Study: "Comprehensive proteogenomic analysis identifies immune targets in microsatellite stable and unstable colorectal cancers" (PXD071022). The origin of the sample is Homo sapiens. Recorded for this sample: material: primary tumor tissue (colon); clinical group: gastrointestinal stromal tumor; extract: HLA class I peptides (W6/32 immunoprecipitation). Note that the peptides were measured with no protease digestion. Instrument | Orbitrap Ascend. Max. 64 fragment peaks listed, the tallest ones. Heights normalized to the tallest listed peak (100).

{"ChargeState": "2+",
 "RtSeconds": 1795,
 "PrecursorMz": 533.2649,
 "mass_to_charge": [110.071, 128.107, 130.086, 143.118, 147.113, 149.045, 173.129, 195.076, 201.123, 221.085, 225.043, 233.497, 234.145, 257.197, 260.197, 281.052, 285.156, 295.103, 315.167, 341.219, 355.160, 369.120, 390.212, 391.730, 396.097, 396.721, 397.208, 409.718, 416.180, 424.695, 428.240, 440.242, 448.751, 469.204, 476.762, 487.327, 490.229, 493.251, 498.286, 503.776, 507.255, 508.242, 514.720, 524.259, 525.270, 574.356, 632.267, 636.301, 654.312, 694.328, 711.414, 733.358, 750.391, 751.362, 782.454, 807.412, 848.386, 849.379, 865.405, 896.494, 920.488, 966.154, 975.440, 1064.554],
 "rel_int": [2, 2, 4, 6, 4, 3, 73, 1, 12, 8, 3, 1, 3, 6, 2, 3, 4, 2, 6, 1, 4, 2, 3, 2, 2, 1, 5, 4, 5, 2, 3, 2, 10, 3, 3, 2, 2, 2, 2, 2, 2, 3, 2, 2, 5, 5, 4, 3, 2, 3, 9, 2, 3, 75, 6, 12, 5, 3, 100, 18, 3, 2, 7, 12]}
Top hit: TVNPEQYSK
Confidence: very high, 99%
Share of listed intensity explained: 63%; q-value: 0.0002; Observed mass: 1064.515 Da
Assignments:
y1-NH3+ 130.086
y1+ 147.113
a2+ 173.129
b2+ 201.123
y2+ 234.145
b3+ 315.167
PEQ internal 355.160
y3+ 397.208
y7-NH3++ 424.695
NPEQ internal 469.204
y4-H2O+ 507.255
y4-NH3+ 508.242
precursor-H2O++ 524.259
y4+ 525.270
y5-H2O+ 636.301
y5+ 654.312
y6-H2O+ 733.358
y6+ 751.362
y7-NH3+ 848.386
y7+ 865.405
Looks chimeric with: AVNAHSNILK (2+, m/z 533.80): y2+ 260.197, b3+ 285.156, y4+ 487.327, b5+ 493.251, y5+ 574.356, b7+ 694.328, y6+ 711.414, y7+ 782.454, b8+ 807.412, y8+ 896.494